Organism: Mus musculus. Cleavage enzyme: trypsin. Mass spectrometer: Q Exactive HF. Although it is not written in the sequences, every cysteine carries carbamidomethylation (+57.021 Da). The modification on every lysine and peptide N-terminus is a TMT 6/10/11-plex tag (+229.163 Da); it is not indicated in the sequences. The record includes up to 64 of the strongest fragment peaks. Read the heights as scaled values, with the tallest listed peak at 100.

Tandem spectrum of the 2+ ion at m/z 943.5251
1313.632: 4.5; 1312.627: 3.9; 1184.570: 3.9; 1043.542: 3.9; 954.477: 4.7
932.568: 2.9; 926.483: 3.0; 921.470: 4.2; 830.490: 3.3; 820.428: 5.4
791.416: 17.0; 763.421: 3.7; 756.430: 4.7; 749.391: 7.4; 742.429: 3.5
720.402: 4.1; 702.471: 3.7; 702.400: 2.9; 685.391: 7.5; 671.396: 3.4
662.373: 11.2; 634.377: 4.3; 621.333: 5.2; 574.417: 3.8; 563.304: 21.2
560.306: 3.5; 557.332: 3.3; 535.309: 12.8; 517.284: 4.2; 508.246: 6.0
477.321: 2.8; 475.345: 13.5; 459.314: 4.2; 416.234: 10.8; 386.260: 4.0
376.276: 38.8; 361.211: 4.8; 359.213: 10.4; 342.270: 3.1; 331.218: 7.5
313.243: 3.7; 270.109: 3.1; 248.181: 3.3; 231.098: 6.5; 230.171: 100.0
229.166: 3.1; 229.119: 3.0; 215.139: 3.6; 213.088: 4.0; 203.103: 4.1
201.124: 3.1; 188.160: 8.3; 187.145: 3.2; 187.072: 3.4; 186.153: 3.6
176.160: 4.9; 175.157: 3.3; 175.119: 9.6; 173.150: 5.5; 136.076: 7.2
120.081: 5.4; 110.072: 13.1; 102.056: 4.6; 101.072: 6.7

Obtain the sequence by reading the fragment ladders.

Converting the precursor at m/z 943.5251 (2+) to neutral mass gives 1885.036 Da.

y series | from C-terminus | start H2O + H+ (19.018):
y1 376.276: +357.258 = K(+229.16)
y2 475.345: +99.069 = V
y3 574.417: +99.072 = V
y4 702.471: +128.054 = Q
y6 932.568: +230.097 = possibly E + T, or M + V
Whole peptide (MH+) minus the last y ion: 953.47 = a gap, left open

Series: b; read from: N-terminus; start: a proton (1.007):
b1 359.213: +358.206 = E with the terminal +229.16
b2 416.234: +57.021 = G
b3 563.304: +147.070 = F
b4 662.373: +99.069 = V
b5 791.416: +129.043 = E
b6 954.477: +163.061 = Y
b8 1184.570: +230.093 = possibly E + T, or M + V
b9 1312.627: +128.057 = Q
(MH+ - H2O) less the final b ion: 555.41 = a gap, left open

Result: EGFVEY{230.093}QVVK, incomplete where a mass is shown.

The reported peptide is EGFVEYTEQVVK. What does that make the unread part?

TE weighs 230.090, for the gap of 230.093.
Its calculated mass is 1885.024 Da, and the precursor gives 1885.036.

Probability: 99%
Annotation: 376.276 -> y1, 475.345 -> y2, 574.417 -> y3, 702.471 -> y4, 932.568 -> y6, 359.213 -> b1, 416.234 -> b2, 563.304 -> b3, 662.373 -> b4, 791.416 -> b5, 954.477 -> b6, 1184.570 -> b8, 1312.627 -> b9, 331.218 -> a1, 535.309 -> a3, 634.377 -> a4, 763.421 -> a5, 926.483 -> a6, 101.072 -> immonium Q, 102.056 -> immonium E, 120.081 -> immonium F, 136.076 -> immonium Y, 230.171 -> intact tag, 1313.632 -> b9 M+1